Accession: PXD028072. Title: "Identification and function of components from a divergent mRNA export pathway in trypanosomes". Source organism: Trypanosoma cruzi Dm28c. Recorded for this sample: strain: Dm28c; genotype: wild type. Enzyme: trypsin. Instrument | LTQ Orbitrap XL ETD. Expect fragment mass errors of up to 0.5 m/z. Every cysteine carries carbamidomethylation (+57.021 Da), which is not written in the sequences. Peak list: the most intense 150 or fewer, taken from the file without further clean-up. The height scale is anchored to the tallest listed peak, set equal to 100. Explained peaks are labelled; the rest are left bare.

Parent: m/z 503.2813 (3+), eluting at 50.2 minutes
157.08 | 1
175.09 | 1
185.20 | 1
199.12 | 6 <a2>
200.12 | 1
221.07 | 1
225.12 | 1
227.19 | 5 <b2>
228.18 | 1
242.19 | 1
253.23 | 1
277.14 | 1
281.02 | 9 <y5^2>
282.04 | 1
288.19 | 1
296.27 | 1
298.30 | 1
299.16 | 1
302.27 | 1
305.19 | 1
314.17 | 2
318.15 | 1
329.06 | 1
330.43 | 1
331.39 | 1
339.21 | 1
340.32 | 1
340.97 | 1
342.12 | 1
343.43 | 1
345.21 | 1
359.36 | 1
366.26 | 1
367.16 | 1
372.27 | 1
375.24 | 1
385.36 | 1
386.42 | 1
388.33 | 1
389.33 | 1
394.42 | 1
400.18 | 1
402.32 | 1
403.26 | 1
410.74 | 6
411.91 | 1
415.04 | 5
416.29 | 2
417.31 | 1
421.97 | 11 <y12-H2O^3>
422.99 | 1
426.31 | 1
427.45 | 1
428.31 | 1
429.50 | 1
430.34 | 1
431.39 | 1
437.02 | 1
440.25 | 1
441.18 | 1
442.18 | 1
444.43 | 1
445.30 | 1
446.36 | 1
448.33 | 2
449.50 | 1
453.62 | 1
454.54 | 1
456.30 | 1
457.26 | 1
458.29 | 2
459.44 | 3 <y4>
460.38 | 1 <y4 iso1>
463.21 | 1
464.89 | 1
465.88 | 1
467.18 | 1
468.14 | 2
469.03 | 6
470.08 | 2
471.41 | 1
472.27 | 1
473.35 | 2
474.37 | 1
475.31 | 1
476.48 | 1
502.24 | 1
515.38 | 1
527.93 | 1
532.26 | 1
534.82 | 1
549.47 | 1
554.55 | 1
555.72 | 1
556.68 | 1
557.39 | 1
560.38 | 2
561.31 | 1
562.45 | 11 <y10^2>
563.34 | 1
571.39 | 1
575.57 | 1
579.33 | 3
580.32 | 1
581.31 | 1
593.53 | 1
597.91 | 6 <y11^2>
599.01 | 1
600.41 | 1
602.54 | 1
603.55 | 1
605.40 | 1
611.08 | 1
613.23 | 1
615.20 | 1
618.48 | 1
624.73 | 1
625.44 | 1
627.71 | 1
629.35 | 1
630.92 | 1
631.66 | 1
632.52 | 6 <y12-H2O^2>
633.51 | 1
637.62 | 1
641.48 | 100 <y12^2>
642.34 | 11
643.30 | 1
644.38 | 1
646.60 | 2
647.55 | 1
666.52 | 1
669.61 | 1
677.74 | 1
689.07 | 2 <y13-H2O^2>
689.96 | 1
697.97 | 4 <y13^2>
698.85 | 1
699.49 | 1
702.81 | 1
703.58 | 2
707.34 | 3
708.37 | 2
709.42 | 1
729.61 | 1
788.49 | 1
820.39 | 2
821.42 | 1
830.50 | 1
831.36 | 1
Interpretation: LLSAFGMEVTGVKR
Est. probability: 99%
Alternatives: none found
Modified residues: none; Elemental formula: C67H114N18O19S; Monoisotopic mass: 1506.8228 Da; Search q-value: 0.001; Precursor neutral mass: 1506.822 Da